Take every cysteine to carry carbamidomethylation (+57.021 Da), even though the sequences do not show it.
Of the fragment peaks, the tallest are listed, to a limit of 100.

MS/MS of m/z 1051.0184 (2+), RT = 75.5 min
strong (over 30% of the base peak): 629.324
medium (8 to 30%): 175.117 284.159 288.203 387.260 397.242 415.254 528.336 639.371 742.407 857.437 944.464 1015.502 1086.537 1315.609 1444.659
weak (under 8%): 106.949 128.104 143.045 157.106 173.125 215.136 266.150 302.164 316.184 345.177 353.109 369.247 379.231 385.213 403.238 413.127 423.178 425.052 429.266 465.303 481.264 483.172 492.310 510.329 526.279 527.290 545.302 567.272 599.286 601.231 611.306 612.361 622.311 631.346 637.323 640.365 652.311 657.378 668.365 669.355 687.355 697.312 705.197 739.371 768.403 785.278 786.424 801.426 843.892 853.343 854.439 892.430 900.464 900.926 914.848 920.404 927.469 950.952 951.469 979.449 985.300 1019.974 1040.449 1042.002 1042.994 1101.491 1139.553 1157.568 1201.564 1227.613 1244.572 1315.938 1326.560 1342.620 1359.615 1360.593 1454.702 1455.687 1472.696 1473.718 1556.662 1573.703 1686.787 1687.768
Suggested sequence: VTTILEENDAASDLPEDLR [secure, 99%]
Formula: C88H145N23O36
Calculated monoisotopic mass: 2100.0223 Da
Mass error: -0.0 ppm
Intensity explained: 68%
Bonds covered: 14 of 18
Protein: Small ribosomal subunit protein uS15 (rps15P, I3R3R6)
Residues: 75-93
Measured neutral mass: 2100.022 Da
Order not fixed by the main ion series: V1-T2, T3-I4, P15-D17
Explained peaks: a2 173.125; y1 175.117; b3-H2O 284.159; y2 288.203; internal TTI 316.184; y3-H2O 385.213; a4 387.260; b4-H2O 397.242; b4 415.254; internal TTIL 429.266; b5-H2O 510.329; b5 528.336; y5-H2O 611.306; y5 629.324; b6-H2O 639.371; b6 657.378; y6 742.407; b7-H2O 768.403; b7 786.424; y15^2 843.892; y7 857.437; b8 900.464; y8 944.464; y17^2 950.952; b9 1015.502; prec-H2O^2 1042.002; b10 1086.537; b11-H2O 1139.553; b11 1157.568; y11 1201.564; y12 1315.609; b13-NH3 1342.620; b13 1359.615; y13 1444.659; b14-H2O 1454.702; b14-NH3 1455.687; b14 1472.696; y14-NH3 1556.662; y14 1573.703; y15 1686.787

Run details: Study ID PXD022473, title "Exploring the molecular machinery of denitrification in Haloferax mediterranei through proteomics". The specimen is from Haloferax mediterranei ATCC 33500. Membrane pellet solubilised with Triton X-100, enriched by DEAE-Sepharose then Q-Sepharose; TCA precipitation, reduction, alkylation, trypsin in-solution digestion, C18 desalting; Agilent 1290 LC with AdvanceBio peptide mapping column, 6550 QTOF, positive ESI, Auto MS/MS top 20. Experimental condition: strain: R-4 (ATCC 33500); material: membrane fraction (detergent micelles); genotype: wild type; treatment: anaerobic with 50 mM nitrate (denitrifying); time: 6 days anaerobic incubation; medium: 20% salt water with 0.5% yeast extract; extract: Triton X-100 solubilised membrane proteins; method: reversed-phase peptide LC, positive ESI QTOF, Auto MS/MS. Cleavage enzyme: trypsin. Dissociation method: CID.